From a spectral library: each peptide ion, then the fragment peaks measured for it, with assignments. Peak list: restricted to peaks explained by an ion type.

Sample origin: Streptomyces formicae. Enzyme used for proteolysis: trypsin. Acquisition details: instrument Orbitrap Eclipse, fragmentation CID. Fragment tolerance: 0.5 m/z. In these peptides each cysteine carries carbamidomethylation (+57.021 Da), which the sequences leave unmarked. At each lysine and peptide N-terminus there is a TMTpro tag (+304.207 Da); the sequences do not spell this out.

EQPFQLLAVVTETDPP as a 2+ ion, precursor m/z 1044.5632
758.30:6 y7, 1160.64:33 b7, 1161.66:11 b7 13C,
1231.67:4 b8, 1330.71:16 b9, 1331.70:5 b9 13C,
1429.81:19 b10 or y13, 1659.85:4 b12, 1760.88:3 b13,
1875.94:100 b14, 1876.92:50 b14 13C
Estimated confidence: high, 98%

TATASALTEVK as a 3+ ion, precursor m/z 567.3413
359.66:5 b5-H2O++, 390.69:7 y4++, 395.19:20 b6-H2O++,
404.15:14 b6++, 451.30:93 y1, 460.77:27 b7++,
502.29:79 b8-H2O++, 511.32:33 b8++, 550.35:77 y2,
561.46:11 p-H2O+++, 575.74:13 b9++, 616.38:4 b10-H2O++,
625.32:100 b10++, 679.39:14 y3, 680.28:3 y3 13C,
736.30:2 b5, 780.42:6 y4, 807.37:11 b6,
920.47:7 b7, 921.42:3 b7 13C
Estimated confidence: high, 99%